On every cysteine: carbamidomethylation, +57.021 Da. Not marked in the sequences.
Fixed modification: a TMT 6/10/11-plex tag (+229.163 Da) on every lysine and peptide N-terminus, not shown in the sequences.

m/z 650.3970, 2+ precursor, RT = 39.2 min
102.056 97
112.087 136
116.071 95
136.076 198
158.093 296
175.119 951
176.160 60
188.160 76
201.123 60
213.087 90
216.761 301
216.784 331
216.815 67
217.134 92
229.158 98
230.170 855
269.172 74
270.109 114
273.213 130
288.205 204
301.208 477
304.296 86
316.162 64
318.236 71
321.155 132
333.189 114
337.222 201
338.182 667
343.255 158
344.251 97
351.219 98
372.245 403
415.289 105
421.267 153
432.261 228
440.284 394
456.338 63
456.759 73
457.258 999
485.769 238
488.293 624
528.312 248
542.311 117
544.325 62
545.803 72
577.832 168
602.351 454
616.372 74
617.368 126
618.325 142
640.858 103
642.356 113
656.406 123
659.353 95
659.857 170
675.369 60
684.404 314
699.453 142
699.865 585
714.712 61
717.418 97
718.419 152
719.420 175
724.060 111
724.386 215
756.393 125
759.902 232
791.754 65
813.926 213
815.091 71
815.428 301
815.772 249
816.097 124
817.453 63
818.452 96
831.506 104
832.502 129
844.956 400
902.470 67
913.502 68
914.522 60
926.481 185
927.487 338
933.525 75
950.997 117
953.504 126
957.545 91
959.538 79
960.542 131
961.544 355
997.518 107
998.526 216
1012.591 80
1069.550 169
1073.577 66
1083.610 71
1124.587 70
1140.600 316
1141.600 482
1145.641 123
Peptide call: LLTAAPSELR
Probability: 0.90
Other candidates: none found
Mods: only the fixed ones
Intensity explained: 16%
Measured neutral mass: 1298.779 Da
Order taken from the database: T3-A5, P6-E8
Marked peaks:
102.06 imm. E
112.09 imm. R-NH3
158.09 y1-NH3
175.12 y1
230.17 whole tag
288.21 y2
343.26 b1
456.34 b2
699.45 b5
957.55 y9
1012.59 b8

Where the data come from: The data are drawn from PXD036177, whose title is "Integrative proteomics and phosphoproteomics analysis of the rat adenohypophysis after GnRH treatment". Organism: Rattus norvegicus. The digestion used trypsin. Fragmentation: HCD; instrument: Q Exactive HF.